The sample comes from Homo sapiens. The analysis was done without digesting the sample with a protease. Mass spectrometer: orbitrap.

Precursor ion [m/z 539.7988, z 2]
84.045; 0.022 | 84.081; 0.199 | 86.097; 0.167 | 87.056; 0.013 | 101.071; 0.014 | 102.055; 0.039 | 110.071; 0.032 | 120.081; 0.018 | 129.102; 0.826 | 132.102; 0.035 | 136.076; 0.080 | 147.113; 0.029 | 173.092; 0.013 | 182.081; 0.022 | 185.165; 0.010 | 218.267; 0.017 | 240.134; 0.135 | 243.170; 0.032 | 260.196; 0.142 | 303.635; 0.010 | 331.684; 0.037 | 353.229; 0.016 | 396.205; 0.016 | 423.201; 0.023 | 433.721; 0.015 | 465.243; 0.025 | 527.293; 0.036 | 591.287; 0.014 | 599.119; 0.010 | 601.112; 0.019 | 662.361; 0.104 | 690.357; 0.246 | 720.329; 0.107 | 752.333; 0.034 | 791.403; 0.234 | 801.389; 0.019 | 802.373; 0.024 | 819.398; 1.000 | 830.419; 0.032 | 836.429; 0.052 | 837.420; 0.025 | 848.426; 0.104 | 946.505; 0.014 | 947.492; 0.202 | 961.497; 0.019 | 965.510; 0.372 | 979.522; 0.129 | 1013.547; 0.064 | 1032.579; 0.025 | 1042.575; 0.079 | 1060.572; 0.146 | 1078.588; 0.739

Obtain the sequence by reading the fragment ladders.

With m/z 539.7988 and charge 2+, the precursor has a neutral mass of 1077.583 Da.

Stepping through the y ions from the C-terminus, beginning from water plus a proton (19.018):
y1 132.102: +113.084 = L/I
y2 260.196: +128.094 = K
y? 979.522: +719.326 = a gap, left open
How far from the last y ion to MH+? 99.07 = V

Stepping through the b ions from the N-terminus, beginning from a proton (1.007):
b? 353.229: +352.222 = a gap, left open
b? 527.293: +174.064 = a gap that fits A + C, or S + S (order open)
b? 690.357: +163.064 = Y
b? 819.398: +129.041 = E
b? 947.492: +128.094 = K
Whole peptide (MH+, less water) minus the last b ion: 113.09 = L/I

b 353.229 plus y 979.522 differs from the neutral mass plus two protons by 253.15 = a gap that fits P + R (order open)

Reading, N- to C-terminus: V<gap 253.15><gap 174.064>YEKL (unresolved stretches are given as masses). Leu and Ile weigh the same, so both are written L.

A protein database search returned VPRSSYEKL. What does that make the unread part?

253.15 = PR (calculated 253.154)
174.064 = SS (calculated 174.064)
Peptide mass: 1077.582 Da (calculated).

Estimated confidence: high, 99%
Marked peaks: 132.102 = y1; 260.196 = y2; 979.522 = y8; 353.229 = b3; 527.293 = b5; 690.357 = b6; 819.398 = b7; 947.492 = b8; 243.170 = y2-NH3; 801.389 = b7-H2O; 802.373 = b7-NH3; 465.243 = b8-H2O^2+; 662.361 = a6; 791.403 = a7; 1078.588 = precursor; 591.287 = internal PRSSY; 720.329 = internal PRSSYE; 84.045 = E-H2O immonium; 84.081 = K-NH3 immonium; 86.097 = L/I immonium; 102.055 = E immonium; 136.076 = Y immonium